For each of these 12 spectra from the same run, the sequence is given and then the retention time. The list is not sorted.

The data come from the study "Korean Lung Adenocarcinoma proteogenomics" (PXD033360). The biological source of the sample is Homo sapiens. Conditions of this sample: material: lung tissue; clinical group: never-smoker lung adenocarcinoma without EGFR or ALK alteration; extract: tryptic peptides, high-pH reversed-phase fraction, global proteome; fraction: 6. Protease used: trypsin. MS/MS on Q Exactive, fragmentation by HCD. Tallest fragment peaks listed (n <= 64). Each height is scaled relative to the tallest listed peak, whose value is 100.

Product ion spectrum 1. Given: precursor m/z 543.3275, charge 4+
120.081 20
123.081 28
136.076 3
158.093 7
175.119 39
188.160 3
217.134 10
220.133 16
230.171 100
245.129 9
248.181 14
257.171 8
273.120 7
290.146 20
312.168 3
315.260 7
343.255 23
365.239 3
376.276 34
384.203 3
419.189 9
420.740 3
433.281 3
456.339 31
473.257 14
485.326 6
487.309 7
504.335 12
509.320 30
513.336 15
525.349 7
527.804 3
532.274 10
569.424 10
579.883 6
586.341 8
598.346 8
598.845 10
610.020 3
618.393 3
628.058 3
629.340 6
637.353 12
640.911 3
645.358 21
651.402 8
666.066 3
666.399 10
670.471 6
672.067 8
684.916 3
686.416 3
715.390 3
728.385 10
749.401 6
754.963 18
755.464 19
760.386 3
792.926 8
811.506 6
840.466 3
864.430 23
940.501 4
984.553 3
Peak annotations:
* 175.119 = y1
* 290.146 = y2
* 419.189 = y3
* 532.274 = y4
* 645.358 = y5
* 760.386 = y6
* 637.353 = y10++
* 610.020 = y15+++
* 343.255 = b1
* 456.339 = b2
* 569.424 = b3
* 670.471 = b4
* 433.281 = b9+++
* 509.320 = b11+++
* 666.066 = b15+++
* 158.093 = y1-NH3
* 273.120 = y2-NH3
* 792.926 = y13-NH3++
* 640.911 = b9-NH3++
* 754.963 = b11-NH3++
* 811.506 = b12-NH3++
* 315.260 = a1
* 217.134 = PF-CO internal
* 245.129 = PF internal
* 629.340 = PFRLD internal
* 120.081 = imm(F)
* 230.171 = tag ion
* 755.464 = b11-NH3++ 13C
Likeliest peptide: [TMT6plex]-IILTARPFRLDLLEDR
Reliability: very high, 99%
Eluted at 158.6 min

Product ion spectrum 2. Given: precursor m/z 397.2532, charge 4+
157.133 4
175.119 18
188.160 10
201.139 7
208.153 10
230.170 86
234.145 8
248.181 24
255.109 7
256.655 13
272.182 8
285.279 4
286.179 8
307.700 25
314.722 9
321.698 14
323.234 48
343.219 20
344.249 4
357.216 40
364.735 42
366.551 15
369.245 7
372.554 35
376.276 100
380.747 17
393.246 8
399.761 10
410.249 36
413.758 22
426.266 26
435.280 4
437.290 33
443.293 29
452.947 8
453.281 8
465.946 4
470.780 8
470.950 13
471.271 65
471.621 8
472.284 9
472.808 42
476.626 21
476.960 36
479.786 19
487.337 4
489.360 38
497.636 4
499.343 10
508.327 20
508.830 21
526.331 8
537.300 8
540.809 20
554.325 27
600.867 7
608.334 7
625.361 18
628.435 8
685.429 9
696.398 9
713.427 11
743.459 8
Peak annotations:
* 376.276 = y1
* 489.360 = y2
* 323.234 = y3++
* 380.747 = y4++
* 437.290 = y5++
* 472.808 = y6++
* 508.327 = y7++
* 600.867 = y9++
* 443.293 = b2
* 286.179 = b3++
* 321.698 = b4++
* 713.427 = b5
* 357.216 = b5++
* 413.758 = b6++
* 471.271 = b7++
* 366.551 = b8+++
* 628.435 = y3-NH3
* 314.722 = y3-NH3++
* 743.459 = y4-NH3
* 426.266 = b2-NH3
* 554.325 = b3-NH3
* 625.361 = b4-NH3
* 696.398 = b5-NH3
* 540.809 = b8-NH3++
* 685.429 = a5
* 230.170 = tag ion
* 508.830 = y7++ 13C
Likeliest peptide: [TMT6plex]-RGQAALDRLK[TMT6plex]
Reliability: very high, 99%
Eluted at 82.2 min

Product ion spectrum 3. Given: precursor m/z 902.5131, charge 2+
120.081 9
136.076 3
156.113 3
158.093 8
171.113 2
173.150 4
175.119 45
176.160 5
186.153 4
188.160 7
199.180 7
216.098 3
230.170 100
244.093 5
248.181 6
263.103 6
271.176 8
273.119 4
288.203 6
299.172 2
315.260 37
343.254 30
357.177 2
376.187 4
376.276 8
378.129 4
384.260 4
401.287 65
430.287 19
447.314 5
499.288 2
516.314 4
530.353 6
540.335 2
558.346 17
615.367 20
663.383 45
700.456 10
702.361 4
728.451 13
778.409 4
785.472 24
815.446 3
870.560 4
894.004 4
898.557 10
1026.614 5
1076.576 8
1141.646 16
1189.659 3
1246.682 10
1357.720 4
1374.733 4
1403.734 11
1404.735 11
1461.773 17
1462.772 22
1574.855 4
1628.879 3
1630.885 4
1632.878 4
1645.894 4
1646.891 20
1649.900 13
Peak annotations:
* 175.119 = y1
* 288.203 = y2
* 401.287 = y3
* 516.314 = y4
* 663.383 = y5
* 778.409 = y6
* 1076.576 = y9
* 1189.659 = y10
* 1246.682 = y11
* 1374.733 = y12
* 1461.773 = y13
* 343.254 = b1
* 430.287 = b2
* 558.346 = b3
* 615.367 = b4
* 728.451 = b5
* 785.472 = b6
* 898.557 = b7
* 1026.614 = b8
* 1141.646 = b9
* 1403.734 = b11
* 158.093 = y1-NH3
* 271.176 = y2-NH3
* 384.260 = y3-NH3
* 499.288 = y4-NH3
* 1357.720 = y12-NH3
* 540.335 = b3-H2O
* 315.260 = a1
* 530.353 = a3
* 700.456 = a5
* 870.560 = a7
* 894.004 = prec-NH3++
* 171.113 = GL internal
* 216.098 = SQ internal
* 244.093 = QD internal
* 263.103 = DF internal
* 273.119 = SQG internal
* 299.172 = QGL internal
* 357.177 = LQD internal
* 376.187 = FDL internal
* 378.129 = DFD internal
* 120.081 = imm(F)
* 230.170 = tag ion
* 1404.735 = b11 13C
* 1462.772 = y13 13C
Likeliest peptide: [TMT6plex]-ISQGLGLQDFDLIR
Reliability: very high, 99%
Eluted at 168.2 min

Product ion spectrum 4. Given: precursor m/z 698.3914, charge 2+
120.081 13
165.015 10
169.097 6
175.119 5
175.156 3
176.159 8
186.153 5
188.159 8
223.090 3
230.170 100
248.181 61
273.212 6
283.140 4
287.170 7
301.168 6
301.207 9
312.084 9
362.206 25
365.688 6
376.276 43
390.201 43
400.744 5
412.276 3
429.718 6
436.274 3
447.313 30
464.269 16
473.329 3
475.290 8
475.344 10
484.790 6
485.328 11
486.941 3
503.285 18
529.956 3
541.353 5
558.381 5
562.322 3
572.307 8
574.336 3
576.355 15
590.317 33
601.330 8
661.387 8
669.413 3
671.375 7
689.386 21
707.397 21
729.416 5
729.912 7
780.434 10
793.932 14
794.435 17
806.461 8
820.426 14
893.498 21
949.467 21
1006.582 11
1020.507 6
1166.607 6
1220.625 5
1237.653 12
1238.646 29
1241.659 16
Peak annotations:
* 376.276 = y1
* 447.313 = y2
* 576.355 = y3
* 707.397 = y4
* 806.461 = y5
* 893.498 = y6
* 1006.582 = y7
* 390.201 = b1
* 503.285 = b2
* 590.317 = b3
* 689.386 = b4
* 820.426 = b5
* 949.467 = b6
* 1020.507 = b7
* 572.307 = b3-H2O
* 671.375 = b4-H2O
* 362.206 = a1
* 475.290 = a2
* 562.322 = a3
* 661.387 = a4
* 230.170 = tag ion
Likeliest peptide: [TMT6plex]-C[Carbamidomethyl]LSVMEAK[TMT6plex]
Reliability: very high, 99%
Eluted at 123.8 min

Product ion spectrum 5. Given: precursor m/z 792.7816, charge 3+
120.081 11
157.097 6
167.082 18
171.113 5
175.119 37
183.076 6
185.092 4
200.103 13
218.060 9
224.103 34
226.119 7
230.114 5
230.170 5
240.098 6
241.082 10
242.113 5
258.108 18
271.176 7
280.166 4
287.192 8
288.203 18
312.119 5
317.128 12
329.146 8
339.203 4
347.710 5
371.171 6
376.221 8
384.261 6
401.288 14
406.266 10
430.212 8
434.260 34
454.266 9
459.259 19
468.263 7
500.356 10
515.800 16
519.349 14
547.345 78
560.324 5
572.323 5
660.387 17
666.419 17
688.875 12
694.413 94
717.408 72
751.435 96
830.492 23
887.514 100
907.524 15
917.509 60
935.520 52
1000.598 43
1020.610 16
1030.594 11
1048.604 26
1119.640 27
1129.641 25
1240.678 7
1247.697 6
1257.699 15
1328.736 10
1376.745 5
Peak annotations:
* 175.119 = y1
* 288.203 = y2
* 401.288 = y3
* 500.356 = y4
* 660.387 = y5
* 717.408 = y6
* 830.492 = y7
* 887.514 = y8
* 1000.598 = y9
* 1129.641 = y10
* 1257.699 = y11
* 1328.736 = y12
* 287.192 = b1
* 434.260 = b2
* 547.345 = b3
* 694.413 = b4
* 751.435 = b5
* 935.520 = b7
* 1048.604 = b8
* 1119.640 = b9
* 1247.697 = b10
* 1376.745 = b11
* 271.176 = y2-NH3
* 384.261 = y3-NH3
* 1240.678 = y11-NH3
* 917.509 = b7-H2O
* 1030.594 = b8-H2O
* 406.266 = a2
* 519.349 = a3
* 666.419 = a4
* 907.524 = a7
* 1020.610 = a8
* 157.097 = PS-CO internal
* 167.082 = PS-H2O internal
* 171.113 = LG internal
* 185.092 = PS internal
* 200.103 = AQ internal
* 218.060 = GC[Carbamidomethyl] internal
* 224.103 = GPS-H2O internal
* 230.114 = QE-CO internal
* 240.098 = QE-H2O internal
* 242.113 = GPS internal
* 258.108 = QE internal
* 317.128 = GC[Carbamidomethyl]V internal
* 329.146 = AQE internal
* 430.212 = LGC[Carbamidomethyl]V internal
* 120.081 = imm(F)
* 230.170 = tag ion
Likeliest peptide: [TMT6plex]-GFLFGPSLAQELGLGC[Carbamidomethyl]VLIR
Reliability: very high, 99%
Eluted at 179.9 min

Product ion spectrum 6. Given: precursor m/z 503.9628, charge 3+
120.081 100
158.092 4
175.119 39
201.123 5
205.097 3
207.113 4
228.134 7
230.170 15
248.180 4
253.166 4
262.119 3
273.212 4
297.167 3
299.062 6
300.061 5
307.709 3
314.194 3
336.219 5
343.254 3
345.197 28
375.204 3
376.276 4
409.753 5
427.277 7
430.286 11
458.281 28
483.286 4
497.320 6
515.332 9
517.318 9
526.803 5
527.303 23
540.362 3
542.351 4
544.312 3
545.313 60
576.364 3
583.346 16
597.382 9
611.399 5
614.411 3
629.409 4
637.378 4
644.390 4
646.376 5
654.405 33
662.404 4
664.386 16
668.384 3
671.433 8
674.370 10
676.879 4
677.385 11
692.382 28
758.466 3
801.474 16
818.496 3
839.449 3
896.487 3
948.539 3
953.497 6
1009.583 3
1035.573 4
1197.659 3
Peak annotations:
* 175.119 = y1
* 614.411 = y5
* 307.709 = y5++
* 671.433 = y6
* 336.219 = y6++
* 818.496 = y7
* 409.753 = y7++
* 483.286 = y8++
* 526.803 = y9++
* 583.346 = y10++
* 345.197 = b1
* 458.281 = b2
* 545.313 = b3
* 692.382 = b4
* 839.449 = b5
* 953.497 = b7
* 668.384 = b10++
* 158.092 = y1-NH3
* 314.194 = y2-NH3
* 427.277 = y3-NH3
* 540.362 = y4-NH3
* 597.382 = y5-NH3
* 654.405 = y6-NH3
* 801.474 = y7-NH3
* 948.539 = y8-NH3
* 1035.573 = y9-NH3
* 527.303 = b3-H2O
* 674.370 = b4-H2O
* 430.286 = a2
* 517.318 = a3
* 664.386 = a4
* 201.123 = LS internal
* 205.097 = FG internal
* 228.134 = GGL internal
* 262.119 = FGG internal
* 375.204 = FGGL internal
* 120.081 = imm(F)
* 230.170 = tag ion
Likeliest peptide: [TMT6plex]-DLSFFGGLLRR
Reliability: very high, 99%
Eluted at 160.4 min

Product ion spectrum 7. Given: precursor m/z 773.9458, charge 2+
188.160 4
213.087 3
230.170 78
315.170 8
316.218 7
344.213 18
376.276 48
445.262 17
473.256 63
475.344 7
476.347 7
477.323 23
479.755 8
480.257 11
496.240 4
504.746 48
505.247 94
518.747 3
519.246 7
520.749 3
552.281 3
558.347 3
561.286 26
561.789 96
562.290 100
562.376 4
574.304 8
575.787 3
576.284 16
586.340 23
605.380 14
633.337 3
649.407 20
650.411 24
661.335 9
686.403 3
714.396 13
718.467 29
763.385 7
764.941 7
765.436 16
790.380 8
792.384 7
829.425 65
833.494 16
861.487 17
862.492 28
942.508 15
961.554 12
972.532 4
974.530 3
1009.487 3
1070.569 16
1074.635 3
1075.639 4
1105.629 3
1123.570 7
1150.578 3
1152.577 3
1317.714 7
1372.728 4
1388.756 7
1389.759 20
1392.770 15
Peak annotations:
* 376.276 = y1
* 477.323 = y2
* 605.380 = y3
* 718.467 = y4
* 833.494 = y5
* 961.554 = y6
* 1074.635 = y7
* 344.213 = b1
* 473.256 = b2
* 586.340 = b3
* 714.396 = b4
* 829.425 = b5
* 942.508 = b6
* 1070.569 = b7
* 316.218 = a1
* 445.262 = a2
* 558.347 = a3
* 686.403 = a4
* 764.941 = prec-H2O++
* 765.436 = prec-NH3++
* 230.170 = tag ion
* 1075.639 = y7 13C
Likeliest peptide: [TMT6plex]-NEIQDLQTK[TMT6plex]
Reliability: very high, 99%
Eluted at 111.4 min

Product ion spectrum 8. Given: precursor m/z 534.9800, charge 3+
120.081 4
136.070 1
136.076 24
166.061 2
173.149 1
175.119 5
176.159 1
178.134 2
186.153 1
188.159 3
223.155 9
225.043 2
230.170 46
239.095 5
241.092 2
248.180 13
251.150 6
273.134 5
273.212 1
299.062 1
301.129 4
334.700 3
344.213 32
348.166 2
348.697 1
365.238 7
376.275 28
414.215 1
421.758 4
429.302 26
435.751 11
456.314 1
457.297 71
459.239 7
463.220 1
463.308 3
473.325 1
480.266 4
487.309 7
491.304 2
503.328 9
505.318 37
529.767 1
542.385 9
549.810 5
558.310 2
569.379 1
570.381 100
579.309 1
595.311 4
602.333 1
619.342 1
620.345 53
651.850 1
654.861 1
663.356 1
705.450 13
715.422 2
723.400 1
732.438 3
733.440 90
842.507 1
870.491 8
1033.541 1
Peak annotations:
* 376.275 = y1
* 505.318 = y2
* 620.345 = y3
* 1033.541 = y6
* 344.213 = b1
* 457.297 = b2
* 570.381 = b3
* 733.440 = b4
* 435.751 = b5++
* 549.810 = b7++
* 487.309 = y2-H2O
* 602.333 = y3-H2O
* 715.422 = y4-H2O
* 429.302 = a2
* 542.385 = a3
* 705.450 = a4
* 223.155 = HL-CO internal
* 251.150 = HL internal
* 273.134 = YH-CO internal
* 301.129 = YH internal
* 414.215 = LYH internal
* 136.076 = imm(Y)
* 230.170 = tag ion
Likeliest peptide: [TMT6plex]-NILYHLDEK[TMT6plex]
Reliability: very high, 99%
Eluted at 124.8 min

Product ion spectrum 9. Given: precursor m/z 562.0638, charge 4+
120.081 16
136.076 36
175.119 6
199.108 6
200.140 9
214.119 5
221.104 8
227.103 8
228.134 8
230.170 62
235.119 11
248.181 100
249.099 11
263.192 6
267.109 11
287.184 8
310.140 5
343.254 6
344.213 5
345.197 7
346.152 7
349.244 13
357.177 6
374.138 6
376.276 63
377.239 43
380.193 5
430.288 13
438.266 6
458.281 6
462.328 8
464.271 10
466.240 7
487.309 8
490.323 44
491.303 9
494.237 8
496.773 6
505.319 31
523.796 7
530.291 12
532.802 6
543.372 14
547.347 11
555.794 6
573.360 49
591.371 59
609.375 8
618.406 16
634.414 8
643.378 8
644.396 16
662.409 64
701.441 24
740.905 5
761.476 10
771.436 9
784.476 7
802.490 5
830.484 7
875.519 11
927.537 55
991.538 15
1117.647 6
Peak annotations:
* 376.276 = y1
* 505.319 = y2
* 618.406 = y3
* 991.538 = y6
* 377.239 = b1
* 490.323 = b2
* 591.371 = b3
* 662.409 = b4
* 761.476 = b5
* 875.519 = b6
* 1117.647 = b8
* 740.905 = b11++
* 487.309 = y2-H2O
* 701.441 = y4-CH4SO
* 830.484 = y5-CH4SO
* 927.537 = y6-CH4SO
* 555.794 = y7-H2O++
* 573.360 = b3-H2O
* 644.396 = b4-H2O
* 349.244 = a1
* 462.328 = a2
* 634.414 = a4
* 199.108 = PE-CO internal
* 200.140 = NL-CO internal
* 214.119 = VN internal
* 227.103 = PE internal
* 228.134 = NL internal
* 235.119 = HP internal
* 249.099 = EH-H2O internal
* 267.109 = EH internal
* 357.177 = NLE internal
* 374.138 = PEM[Oxidation] internal
* 380.193 = LEH internal
* 494.237 = NLEH internal
* 120.081 = imm(F)
* 230.170 = tag ion
Likeliest peptide: [TMT6plex]-FLTAVNLEHPEM[Oxidation]LEK[TMT6plex]
Reliability: very high, 99%
Eluted at 148.9 min

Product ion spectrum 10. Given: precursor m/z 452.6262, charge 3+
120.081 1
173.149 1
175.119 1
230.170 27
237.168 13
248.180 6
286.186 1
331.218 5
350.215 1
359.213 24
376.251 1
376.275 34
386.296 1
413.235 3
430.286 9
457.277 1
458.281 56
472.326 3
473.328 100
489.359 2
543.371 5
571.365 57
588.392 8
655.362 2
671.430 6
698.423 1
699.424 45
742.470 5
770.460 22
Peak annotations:
* 376.275 = y1
* 473.328 = y2
* 237.168 = y2++
* 359.213 = b1
* 458.281 = b2
* 571.365 = b3
* 699.424 = b4
* 770.460 = b5
* 331.218 = a1
* 430.286 = a2
* 543.371 = a3
* 671.430 = a4
* 742.470 = a5
* 230.170 = tag ion
Likeliest peptide: [TMT6plex]-EVIQALPK[TMT6plex]
Reliability: very high, 99%
Eluted at 127.7 min

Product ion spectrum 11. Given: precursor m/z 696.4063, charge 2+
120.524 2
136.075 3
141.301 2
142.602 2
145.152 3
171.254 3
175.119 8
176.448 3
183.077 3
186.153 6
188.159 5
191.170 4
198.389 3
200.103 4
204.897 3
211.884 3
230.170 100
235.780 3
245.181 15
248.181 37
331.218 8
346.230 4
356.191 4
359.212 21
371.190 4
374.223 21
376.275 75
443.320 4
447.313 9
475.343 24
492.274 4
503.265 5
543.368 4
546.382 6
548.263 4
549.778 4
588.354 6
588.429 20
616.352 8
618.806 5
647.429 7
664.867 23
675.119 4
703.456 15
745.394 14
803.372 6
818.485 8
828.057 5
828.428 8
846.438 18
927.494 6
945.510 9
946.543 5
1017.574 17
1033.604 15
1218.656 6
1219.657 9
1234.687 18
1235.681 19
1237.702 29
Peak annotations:
* 376.275 = y1
* 447.313 = y2
* 546.382 = y3
* 647.429 = y4
* 1033.604 = y8
* 359.212 = b1
* 503.265 = b3
* 616.352 = b4
* 745.394 = b5
* 846.438 = b6
* 945.510 = b7
* 828.428 = b6-H2O
* 927.494 = b7-H2O
* 331.218 = a1
* 588.354 = a4
* 230.170 = tag ion
Likeliest peptide: [TMT6plex]-ESGLETVAK[TMT6plex]
Reliability: high, 90%
Eluted at 106.3 min

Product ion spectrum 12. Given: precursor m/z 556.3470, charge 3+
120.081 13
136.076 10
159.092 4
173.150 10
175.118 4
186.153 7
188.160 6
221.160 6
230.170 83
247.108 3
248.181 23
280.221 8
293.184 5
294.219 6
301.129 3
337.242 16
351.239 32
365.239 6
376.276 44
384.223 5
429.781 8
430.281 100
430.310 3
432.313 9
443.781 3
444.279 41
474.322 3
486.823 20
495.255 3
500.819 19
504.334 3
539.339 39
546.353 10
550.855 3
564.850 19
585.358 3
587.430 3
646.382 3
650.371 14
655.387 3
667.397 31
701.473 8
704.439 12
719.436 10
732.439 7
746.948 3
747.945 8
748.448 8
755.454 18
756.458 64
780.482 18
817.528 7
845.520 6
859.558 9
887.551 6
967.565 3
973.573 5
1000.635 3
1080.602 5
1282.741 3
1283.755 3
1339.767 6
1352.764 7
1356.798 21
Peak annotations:
* 376.276 = y1
* 539.339 = y2
* 667.397 = y3
* 780.482 = y4
* 1080.602 = y6
* 587.430 = b1
* 294.219 = b1++
* 701.473 = b2
* 351.239 = b2++
* 887.551 = b3
* 444.279 = b3++
* 1000.635 = b4
* 500.819 = b4++
* 564.850 = b5++
* 646.382 = b6++
* 650.371 = y3-NH3
* 859.558 = a3
* 136.076 = imm(Y)
* 159.092 = imm(W)
* 230.170 = tag ion
Likeliest peptide: [TMT6plex]-K[TMT6plex]NWIQYK[TMT6plex]
Reliability: very high, 99%
Eluted at 118.1 min